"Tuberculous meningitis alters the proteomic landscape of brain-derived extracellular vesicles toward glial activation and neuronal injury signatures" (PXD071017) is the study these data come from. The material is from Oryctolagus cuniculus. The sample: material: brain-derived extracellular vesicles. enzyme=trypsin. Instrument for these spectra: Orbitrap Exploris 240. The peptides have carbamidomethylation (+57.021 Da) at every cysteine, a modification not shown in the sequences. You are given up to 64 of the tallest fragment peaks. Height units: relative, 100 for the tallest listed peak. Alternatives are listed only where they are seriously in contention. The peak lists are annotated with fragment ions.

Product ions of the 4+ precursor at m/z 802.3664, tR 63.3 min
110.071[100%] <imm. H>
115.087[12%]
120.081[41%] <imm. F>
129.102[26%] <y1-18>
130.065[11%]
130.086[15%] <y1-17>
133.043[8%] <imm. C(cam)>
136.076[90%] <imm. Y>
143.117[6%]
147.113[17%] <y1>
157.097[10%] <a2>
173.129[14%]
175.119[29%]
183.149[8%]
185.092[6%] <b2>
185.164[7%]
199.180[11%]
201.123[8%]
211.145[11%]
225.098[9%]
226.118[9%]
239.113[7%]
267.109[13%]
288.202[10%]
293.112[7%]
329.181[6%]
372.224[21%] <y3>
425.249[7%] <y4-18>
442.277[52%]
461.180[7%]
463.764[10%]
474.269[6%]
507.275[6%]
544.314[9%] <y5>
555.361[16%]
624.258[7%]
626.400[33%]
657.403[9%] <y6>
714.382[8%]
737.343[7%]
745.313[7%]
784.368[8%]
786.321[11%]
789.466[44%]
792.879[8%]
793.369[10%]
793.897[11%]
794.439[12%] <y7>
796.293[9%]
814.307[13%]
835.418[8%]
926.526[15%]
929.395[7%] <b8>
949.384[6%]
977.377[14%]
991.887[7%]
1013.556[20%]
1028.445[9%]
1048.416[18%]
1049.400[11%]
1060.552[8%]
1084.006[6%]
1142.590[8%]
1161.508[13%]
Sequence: SPHETYDVYCYVDHLDGDVFHITAPQK
Chance of being right: 0.90
Other contenders: none
Modifications: only the fixed ones
Chemical formula: C144H204N36O46S
Calculated monoisotopic mass: 3205.4451 Da
Mass error: -2.7 ppm
Cleavages seen: 7 of 26
Protein: Versican core protein (VCAN, G1SHX8)
Position in protein: 287-313
Taxon: Oryctolagus cuniculus
Stretches of unproven order: S1-P2, H3-V8, Y9-F20, T23-A24, P25-Q26